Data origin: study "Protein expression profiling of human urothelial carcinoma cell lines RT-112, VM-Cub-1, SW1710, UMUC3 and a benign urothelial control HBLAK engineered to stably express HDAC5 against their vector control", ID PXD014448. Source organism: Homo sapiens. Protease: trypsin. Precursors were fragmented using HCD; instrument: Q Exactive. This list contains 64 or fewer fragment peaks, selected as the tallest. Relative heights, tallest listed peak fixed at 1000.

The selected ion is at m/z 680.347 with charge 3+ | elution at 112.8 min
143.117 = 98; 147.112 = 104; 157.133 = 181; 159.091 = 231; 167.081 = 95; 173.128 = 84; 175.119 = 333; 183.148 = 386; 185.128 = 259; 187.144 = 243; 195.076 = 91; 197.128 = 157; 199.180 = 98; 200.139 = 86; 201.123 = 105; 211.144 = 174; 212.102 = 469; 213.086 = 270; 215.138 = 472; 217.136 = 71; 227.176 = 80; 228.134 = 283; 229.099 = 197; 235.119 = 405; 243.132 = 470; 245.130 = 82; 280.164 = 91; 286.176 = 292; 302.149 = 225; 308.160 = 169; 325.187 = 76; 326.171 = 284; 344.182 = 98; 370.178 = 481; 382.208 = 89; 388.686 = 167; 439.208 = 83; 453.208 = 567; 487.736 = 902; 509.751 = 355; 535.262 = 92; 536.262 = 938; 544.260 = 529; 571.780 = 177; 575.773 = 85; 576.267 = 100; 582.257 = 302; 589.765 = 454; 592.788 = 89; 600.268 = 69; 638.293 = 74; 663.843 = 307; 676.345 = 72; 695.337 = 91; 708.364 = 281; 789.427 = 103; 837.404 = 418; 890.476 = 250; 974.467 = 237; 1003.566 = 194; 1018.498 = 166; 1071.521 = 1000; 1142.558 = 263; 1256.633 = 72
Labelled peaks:
175.119	y1
708.364	y5
837.404	y6
974.467	y7
487.736	y7^2
1071.521	y8
536.262	y8^2
1142.558	y9
571.780	y9^2
663.843	y11^2
370.178	b3
600.268	b5
582.257	b5-H2O
695.337	b6-H2O
229.099	a2
286.176	int. TLA
326.171	int. LET-H2O
344.182	int. LET
Proposed sequence: C(+39.99)LLETLALAPHEEYIQR
Estimated probability: 70%
Measured neutral mass: 2038.019 Da